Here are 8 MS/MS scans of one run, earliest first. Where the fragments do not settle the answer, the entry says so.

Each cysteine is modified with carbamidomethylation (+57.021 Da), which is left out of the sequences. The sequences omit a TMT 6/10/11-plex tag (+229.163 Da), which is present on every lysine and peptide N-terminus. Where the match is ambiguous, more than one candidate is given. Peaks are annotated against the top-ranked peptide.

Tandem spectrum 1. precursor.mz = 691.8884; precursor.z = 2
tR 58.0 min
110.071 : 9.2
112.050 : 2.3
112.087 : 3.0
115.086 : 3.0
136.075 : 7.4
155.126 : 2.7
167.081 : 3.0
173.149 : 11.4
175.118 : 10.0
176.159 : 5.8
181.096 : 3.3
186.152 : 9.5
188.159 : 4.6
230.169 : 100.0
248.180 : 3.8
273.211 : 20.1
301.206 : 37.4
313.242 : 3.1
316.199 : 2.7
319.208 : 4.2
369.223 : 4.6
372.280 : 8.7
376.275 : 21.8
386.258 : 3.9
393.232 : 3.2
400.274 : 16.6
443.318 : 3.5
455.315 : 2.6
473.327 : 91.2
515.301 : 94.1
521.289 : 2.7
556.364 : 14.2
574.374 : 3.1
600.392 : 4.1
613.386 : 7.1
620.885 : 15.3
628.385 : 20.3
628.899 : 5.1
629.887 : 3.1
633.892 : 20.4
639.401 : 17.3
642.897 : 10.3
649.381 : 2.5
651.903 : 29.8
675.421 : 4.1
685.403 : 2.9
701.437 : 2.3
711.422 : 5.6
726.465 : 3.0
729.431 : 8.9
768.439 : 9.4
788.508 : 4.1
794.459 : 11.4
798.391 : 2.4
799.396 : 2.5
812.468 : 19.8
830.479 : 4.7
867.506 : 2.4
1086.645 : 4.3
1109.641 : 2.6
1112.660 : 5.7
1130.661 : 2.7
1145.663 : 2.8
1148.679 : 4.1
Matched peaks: 376.275 -> y1 | 473.327 -> y2 | 301.206 -> b1 | 400.274 -> b2 | 515.301 -> b3 | 628.385 -> b4 | 729.431 -> b5 | 455.315 -> y2-H2O | 556.364 -> y3-H3PO4 | 711.422 -> b5-H2O | 812.468 -> b6-H3PO4 | 273.211 -> a1 | 372.280 -> a2 | 600.392 -> a4 | 701.437 -> a5 | 642.897 -> precursor-H3PO4²⁺ | 230.169 -> tag ion
Best match: AVDITT[+79.9663]PK
Probability: 95%
PTMs: phosphorylation on T6
Precursor error: -0.1 ppm
Species: Homo sapiens

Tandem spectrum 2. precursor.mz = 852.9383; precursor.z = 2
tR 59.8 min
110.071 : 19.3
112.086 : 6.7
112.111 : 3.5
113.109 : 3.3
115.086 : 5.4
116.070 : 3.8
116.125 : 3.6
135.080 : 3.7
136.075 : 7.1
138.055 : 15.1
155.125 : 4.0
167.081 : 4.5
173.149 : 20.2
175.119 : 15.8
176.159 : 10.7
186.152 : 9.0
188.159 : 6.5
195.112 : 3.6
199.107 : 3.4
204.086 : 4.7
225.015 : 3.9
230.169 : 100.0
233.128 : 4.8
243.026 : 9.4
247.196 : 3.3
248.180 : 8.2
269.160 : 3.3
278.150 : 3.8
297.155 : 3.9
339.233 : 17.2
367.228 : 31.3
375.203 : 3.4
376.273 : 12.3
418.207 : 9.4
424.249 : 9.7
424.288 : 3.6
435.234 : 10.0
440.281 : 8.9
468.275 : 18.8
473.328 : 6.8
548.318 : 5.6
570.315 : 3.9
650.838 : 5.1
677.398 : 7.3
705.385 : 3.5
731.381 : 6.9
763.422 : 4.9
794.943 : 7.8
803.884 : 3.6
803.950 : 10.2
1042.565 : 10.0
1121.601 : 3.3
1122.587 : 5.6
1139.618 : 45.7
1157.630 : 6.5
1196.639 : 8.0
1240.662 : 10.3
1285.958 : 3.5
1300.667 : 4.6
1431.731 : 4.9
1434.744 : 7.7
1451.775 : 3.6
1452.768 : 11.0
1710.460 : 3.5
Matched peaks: 175.119 -> y1 | 435.234 -> y3 | 548.318 -> y4 | 367.228 -> b1 | 468.275 -> b2 | 763.422 -> b5 | 418.207 -> y3-NH3 | 731.381 -> y7-H3PO4 | 1042.565 -> y10-H3PO4 | 1139.618 -> y11-H3PO4 | 570.315 -> y11-H3PO4²⁺ | 1240.662 -> y12-H3PO4 | 339.233 -> a1 | 440.281 -> a2 | 803.950 -> precursor-H3PO4²⁺ | 110.071 -> imm(H) | 112.086 -> imm(R-NH3) | 136.075 -> imm(Y) | 230.169 -> tag ion
Best match: HTPPTIGGS[+79.9663]LPYR
Probability: 95%
PTMs: phosphorylation on S9
Precursor error: +1.3 ppm
Species: Homo sapiens

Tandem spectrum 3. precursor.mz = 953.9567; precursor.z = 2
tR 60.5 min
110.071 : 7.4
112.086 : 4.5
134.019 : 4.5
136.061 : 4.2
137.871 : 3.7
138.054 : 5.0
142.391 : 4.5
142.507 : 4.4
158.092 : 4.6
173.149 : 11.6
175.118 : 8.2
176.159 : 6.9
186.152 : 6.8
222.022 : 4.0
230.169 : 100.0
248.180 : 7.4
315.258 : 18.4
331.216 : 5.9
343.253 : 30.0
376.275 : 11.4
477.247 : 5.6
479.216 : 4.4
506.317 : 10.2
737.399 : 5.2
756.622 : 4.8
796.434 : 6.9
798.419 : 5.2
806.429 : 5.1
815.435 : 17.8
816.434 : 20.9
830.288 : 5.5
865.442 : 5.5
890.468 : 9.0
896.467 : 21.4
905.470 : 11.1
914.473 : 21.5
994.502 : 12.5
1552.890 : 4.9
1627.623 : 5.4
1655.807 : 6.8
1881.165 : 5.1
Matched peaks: 175.118 -> y1 | 815.435 -> y9 | 343.253 -> b1 | 506.317 -> b2 | 737.399 -> b5 | 158.092 -> y1-NH3 | 806.429 -> b6-H2O | 994.502 -> b8-H3PO4 | 315.258 -> a1 | 112.086 -> imm(R-NH3) | 230.169 -> tag ion
Best match: LYSSGSST[+79.9663]PTGLAGGSR
Probability: 60%
Next best: LYSSGS[+79.9663]STPTGLAGGSR, probability 20%; LYSSGSS[+79.9663]TPTGLAGGSR, probability 10%
Localization is not certain.
Species: Homo sapiens

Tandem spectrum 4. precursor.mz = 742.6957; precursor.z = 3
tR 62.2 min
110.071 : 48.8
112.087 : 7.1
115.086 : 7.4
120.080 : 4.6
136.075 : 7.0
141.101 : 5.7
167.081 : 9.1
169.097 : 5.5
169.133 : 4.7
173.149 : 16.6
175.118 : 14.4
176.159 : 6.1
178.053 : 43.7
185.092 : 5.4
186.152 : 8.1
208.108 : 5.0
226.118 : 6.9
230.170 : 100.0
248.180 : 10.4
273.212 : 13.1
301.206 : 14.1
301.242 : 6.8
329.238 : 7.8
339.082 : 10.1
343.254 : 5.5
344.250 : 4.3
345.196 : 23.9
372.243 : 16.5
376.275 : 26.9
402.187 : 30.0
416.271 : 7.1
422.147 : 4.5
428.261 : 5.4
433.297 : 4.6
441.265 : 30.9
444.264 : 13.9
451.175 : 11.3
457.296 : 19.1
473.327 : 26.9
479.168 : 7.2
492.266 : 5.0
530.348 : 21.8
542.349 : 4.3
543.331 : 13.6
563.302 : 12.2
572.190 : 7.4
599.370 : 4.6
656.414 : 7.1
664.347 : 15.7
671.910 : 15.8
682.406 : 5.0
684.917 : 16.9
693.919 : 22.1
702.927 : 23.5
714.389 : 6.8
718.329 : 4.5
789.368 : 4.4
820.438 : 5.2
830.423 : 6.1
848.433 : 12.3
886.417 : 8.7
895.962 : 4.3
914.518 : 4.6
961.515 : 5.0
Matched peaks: 376.275 -> y1 | 433.297 -> y2 | 530.348 -> y3 | 345.196 -> b1 | 492.266 -> b2 | 563.302 -> b3 | 664.347 -> b4 | 848.433 -> b6 | 961.515 -> b7 | 416.271 -> y2-NH3 | 599.370 -> y4-H3PO4 | 830.423 -> b6-H2O | 820.438 -> a6 | 110.071 -> imm(H) | 120.080 -> imm(F) | 230.170 -> tag ion
Best match: DFATPSLHTSDQS[+79.9663]PGK
Probability: 80%
Next best: DFATPSLHTS[+79.9663]DQSPGK, probability 5%
Localization is not certain.
Species: Homo sapiens

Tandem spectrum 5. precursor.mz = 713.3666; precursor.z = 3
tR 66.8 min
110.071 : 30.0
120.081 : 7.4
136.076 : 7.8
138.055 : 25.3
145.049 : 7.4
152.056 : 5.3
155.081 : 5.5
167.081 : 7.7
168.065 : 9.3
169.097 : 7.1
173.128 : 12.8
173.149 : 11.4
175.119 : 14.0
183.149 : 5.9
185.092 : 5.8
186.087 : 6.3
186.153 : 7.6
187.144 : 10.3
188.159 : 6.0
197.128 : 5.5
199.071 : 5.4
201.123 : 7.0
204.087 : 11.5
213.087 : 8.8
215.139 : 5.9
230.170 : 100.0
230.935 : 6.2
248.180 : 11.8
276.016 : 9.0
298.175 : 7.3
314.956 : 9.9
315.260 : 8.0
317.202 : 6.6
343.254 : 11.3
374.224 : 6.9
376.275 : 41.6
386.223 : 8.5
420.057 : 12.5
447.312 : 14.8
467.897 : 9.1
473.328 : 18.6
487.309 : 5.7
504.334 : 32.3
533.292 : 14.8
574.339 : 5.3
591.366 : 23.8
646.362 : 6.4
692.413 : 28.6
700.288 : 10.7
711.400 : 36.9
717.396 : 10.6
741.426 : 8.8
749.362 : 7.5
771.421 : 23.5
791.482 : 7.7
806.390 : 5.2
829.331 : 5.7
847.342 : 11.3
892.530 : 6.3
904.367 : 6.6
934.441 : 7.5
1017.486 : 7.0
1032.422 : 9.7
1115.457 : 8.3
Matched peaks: 376.275 -> y1 | 447.312 -> y2 | 504.334 -> y3 | 591.366 -> y4 | 692.413 -> y5 | 791.482 -> y6 | 892.530 -> y7 | 317.202 -> b1 | 847.342 -> b5 | 904.367 -> b6 | 1032.422 -> b7 | 487.309 -> y3-NH3 | 574.339 -> y4-NH3 | 386.223 -> b2-H3PO4 | 533.292 -> b3-H3PO4 | 700.288 -> b4-H2O | 749.362 -> b5-H3PO4 | 829.331 -> b5-H2O | 806.390 -> b6-H3PO4 | 934.441 -> b7-H3PO4 | 1115.457 -> b8-H2O | 120.081 -> imm(F) | 230.170 -> tag ion
Best match: SS[+79.9663]FSEGQTLTVTSGAK
Probability: 95%
PTMs: phosphorylation on S2
Precursor error: +3.3 ppm
Species: Homo sapiens

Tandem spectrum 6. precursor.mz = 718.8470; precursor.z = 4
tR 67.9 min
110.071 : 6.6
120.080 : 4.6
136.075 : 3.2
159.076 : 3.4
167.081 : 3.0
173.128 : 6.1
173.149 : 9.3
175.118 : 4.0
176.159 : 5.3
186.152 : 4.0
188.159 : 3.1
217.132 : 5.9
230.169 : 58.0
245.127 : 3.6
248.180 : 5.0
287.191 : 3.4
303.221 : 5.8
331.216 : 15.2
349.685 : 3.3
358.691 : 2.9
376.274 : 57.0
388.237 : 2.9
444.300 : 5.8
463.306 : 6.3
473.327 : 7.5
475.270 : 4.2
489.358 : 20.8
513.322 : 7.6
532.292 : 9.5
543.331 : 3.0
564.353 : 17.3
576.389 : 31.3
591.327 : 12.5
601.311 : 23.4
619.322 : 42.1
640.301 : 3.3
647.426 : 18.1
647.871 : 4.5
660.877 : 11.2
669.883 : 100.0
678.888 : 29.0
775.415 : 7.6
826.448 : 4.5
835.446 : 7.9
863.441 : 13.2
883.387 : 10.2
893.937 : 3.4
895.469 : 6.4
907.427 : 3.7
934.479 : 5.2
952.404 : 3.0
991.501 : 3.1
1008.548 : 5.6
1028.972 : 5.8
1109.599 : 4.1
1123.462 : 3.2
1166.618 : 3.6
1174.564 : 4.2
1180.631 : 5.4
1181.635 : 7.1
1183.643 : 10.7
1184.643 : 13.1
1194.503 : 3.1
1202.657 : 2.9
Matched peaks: 376.274 -> y1 | 489.358 -> y2 | 576.389 -> y3 | 647.426 -> y4 | 331.216 -> b1 | 388.237 -> b2 | 475.270 -> b3 | 532.292 -> b4 | 619.322 -> b5 | 863.441 -> b7 | 934.479 -> b8 | 991.501 -> b9 | 601.311 -> b5-H2O | 1174.564 -> b11-H3PO4 | 883.387 -> b16-NH3²⁺ | 907.427 -> b17-H3PO4²⁺ | 1028.972 -> b19-H3PO4²⁺ | 303.221 -> a1 | 591.327 -> a5 | 835.446 -> a7 | 159.076 -> int(AS) | 217.132 -> int(PF-CO) | 245.127 -> int(PF) | 640.301 -> int(PAREGE) | 120.080 -> imm(F) | 230.169 -> tag ion
Best match: TGSGSPFAGNS[+79.9663]PAREGEQDAASLK
Probability: 90%
PTMs: phosphorylation on S11
Precursor error: -7.5 ppm
Species: Homo sapiens

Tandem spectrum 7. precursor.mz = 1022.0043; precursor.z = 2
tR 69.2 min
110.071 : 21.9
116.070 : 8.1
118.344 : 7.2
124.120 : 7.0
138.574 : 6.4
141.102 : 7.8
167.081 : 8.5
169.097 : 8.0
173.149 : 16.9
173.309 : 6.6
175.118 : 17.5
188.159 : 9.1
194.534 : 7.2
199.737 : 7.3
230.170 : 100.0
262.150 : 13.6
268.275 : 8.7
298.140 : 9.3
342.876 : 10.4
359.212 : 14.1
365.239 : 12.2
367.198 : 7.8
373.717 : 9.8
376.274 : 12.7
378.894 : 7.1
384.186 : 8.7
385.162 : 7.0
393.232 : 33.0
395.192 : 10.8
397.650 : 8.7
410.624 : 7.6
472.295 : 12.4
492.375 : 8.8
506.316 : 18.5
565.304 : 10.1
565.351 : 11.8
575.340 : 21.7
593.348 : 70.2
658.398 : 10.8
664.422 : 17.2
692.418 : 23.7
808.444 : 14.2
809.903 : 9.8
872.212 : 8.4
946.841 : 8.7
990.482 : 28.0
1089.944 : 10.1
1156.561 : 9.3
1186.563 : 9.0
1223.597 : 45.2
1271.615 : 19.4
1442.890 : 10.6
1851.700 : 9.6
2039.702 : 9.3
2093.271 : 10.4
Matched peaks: 175.118 -> y1 | 262.150 -> y2 | 990.482 -> y9 | 393.232 -> b1 | 506.316 -> b2 | 593.348 -> b3 | 692.418 -> b4 | 1156.561 -> y11-H3PO4 | 575.340 -> b3-H2O | 365.239 -> a1 | 565.351 -> a3 | 664.422 -> a4 | 230.170 -> tag ion
Best match: YLSVPPS[+79.9663]PNISTSESR
Probability: 98%
PTMs: phosphorylation on S7
Precursor error: +0.8 ppm
Species: Homo sapiens

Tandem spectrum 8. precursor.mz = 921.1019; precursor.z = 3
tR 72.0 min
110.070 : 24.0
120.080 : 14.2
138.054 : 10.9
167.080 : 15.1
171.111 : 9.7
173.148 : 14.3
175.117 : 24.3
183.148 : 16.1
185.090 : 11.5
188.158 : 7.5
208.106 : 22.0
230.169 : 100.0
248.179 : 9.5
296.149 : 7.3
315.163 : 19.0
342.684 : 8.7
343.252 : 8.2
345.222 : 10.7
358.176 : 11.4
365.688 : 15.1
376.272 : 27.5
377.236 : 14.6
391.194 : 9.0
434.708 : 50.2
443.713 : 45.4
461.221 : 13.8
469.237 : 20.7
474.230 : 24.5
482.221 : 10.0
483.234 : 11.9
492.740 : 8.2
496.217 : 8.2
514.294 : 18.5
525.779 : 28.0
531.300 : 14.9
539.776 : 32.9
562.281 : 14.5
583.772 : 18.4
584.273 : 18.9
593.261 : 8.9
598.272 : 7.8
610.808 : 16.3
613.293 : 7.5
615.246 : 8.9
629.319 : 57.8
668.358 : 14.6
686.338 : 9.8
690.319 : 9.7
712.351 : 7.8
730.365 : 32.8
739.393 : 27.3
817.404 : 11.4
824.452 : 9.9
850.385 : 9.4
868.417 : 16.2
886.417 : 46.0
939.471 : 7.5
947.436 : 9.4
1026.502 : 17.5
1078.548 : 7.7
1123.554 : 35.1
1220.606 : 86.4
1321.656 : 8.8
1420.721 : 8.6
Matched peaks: 175.117 -> y1 | 345.222 -> y3 | 531.300 -> y4 | 668.358 -> y5 | 739.393 -> y6 | 939.471 -> y8 | 1026.502 -> y9 | 1123.554 -> y10 | 562.281 -> y10²⁺ | 1220.606 -> y11 | 610.808 -> y11²⁺ | 1321.656 -> y12 | 1420.721 -> y13 | 377.236 -> b1 | 514.294 -> b2 | 629.319 -> b3 | 315.163 -> b3²⁺ | 730.365 -> b4 | 365.688 -> b4²⁺ | 817.404 -> b5 | 947.436 -> b15²⁺ | 712.351 -> b4-H2O | 886.417 -> b6-H3PO4 | 443.713 -> b6-H3PO4²⁺ | 167.080 -> int(PS-H2O) | 171.111 -> int(AV) | 185.090 -> int(PS) | 358.176 -> int(PLM[+15.9949]) | 482.221 -> int(PPSAE) | 593.261 -> int(PSAEAH) | 110.070 -> imm(H) | 120.080 -> imm(F) | 230.169 -> tag ion
Best match: FHDTSS[+79.9663]PLM[+15.9949]VTPPSAEAHWAVR
Probability: 98%
PTMs: phosphorylation on S6 and oxidation on M9
Precursor error: -3.4 ppm
Species: Homo sapiens

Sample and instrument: Sample origin: Homo sapiens. Protease for the digest: trypsin. Instrument | Q Exactive.